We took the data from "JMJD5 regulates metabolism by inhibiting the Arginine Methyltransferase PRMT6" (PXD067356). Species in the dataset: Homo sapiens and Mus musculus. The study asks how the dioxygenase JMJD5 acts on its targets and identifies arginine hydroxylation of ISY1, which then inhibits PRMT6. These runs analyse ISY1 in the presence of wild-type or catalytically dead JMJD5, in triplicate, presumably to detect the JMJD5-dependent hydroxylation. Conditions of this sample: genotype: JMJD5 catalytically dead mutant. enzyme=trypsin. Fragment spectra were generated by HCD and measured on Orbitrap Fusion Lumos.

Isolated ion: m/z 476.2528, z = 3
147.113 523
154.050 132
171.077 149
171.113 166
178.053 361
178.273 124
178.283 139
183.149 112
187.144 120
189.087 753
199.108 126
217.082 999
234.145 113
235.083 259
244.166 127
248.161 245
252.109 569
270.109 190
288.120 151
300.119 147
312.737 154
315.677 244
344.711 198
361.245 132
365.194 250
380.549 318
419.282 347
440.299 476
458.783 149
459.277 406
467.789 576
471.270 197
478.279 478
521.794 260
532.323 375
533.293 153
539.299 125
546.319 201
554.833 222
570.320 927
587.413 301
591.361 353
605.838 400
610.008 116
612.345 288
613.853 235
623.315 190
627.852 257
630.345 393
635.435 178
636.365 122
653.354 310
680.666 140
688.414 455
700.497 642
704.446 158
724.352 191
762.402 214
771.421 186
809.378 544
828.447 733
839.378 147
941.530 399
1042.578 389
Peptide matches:
1. SEAPTIGNARPWK (prob. 99%)
Mods: none | Chemical formula: C63H99N19O19 | Monoisotopic mass: 1425.7365 Da | Matched intensity: 34% | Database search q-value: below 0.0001 | Protein match: 5'-3' DNA helicase ZGRF1 (ZGRF1, Q86YA3) | Location: 1678-1690 | Measured neutral mass: 1425.737 Da
Peaks accounted for: y1 147.113; a2 189.087; b2 217.082; b3-H2O 270.109; b3 288.120; y10³⁺ 380.549; y8²⁺ 471.270; y9²⁺ 521.794; y10²⁺ 570.320; y11²⁺ 605.838; y6 771.421; y7 828.447; y8 941.530; y9 1042.578